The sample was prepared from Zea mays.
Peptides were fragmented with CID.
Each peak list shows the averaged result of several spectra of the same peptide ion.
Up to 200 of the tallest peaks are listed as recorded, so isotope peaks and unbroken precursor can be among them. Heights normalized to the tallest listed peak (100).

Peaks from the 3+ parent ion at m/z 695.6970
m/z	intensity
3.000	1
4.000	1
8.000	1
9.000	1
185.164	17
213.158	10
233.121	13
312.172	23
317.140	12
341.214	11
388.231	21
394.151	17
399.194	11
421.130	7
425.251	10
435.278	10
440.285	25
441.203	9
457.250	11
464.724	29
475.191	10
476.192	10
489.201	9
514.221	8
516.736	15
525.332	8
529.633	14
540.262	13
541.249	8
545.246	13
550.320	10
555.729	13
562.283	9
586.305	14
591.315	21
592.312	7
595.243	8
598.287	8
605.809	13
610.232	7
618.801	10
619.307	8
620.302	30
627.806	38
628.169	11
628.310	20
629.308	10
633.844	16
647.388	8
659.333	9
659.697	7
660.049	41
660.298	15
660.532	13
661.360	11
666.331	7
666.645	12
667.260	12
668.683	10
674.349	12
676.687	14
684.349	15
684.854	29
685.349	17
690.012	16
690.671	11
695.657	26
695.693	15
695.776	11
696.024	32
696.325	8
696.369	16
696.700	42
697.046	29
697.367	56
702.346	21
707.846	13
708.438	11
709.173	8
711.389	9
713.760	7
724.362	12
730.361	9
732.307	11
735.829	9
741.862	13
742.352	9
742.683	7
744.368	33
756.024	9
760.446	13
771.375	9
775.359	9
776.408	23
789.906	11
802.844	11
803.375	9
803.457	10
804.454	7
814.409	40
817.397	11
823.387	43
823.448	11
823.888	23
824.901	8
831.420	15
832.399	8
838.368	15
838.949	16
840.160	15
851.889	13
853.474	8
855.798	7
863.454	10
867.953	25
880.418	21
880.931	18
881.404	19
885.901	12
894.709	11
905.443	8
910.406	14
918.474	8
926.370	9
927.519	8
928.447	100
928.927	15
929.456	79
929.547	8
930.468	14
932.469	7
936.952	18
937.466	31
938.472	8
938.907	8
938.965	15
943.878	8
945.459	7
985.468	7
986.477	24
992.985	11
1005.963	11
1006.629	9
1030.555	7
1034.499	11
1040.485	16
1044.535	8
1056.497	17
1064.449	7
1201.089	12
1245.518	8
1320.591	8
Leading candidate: LVINYDLPTQPENYLHR
Assignment confidence: near certain
PTMs: none; Share of listed intensity explained: 36%; Stretches of unproven order: P8-T9, N13-Y14, H16-R17
Fragment ions: 185.164: a2, 213.158: b2, 312.172: y2, 425.251: y3, 440.285: b4, 464.724: y7^2, 586.305: b5-17, 618.801: y10-18^2, 619.307: y10-18^2 iso1, 627.806: y10^2, 628.310: y10^2 iso1, 684.349: y11^2, 690.012: precursor-17^3, 695.693: precursor^3, 696.024: precursor^3 iso1, 696.369: precursor^3 iso2, 702.346: y5, 741.862: y12^2, 742.352: y12^2 iso1, 814.409: b7-17, 823.387: y13^2, 823.888: y13^2 iso1, 831.420: y6, 880.418: y14^2, 880.931: y14^2 iso1, 910.406: y7-18, 928.447: y7, 929.456: y7 iso1, 930.468: y7 iso2, 936.952: y15^2, 937.466: y15^2 iso1, 986.477: y16^2, 1056.497: y8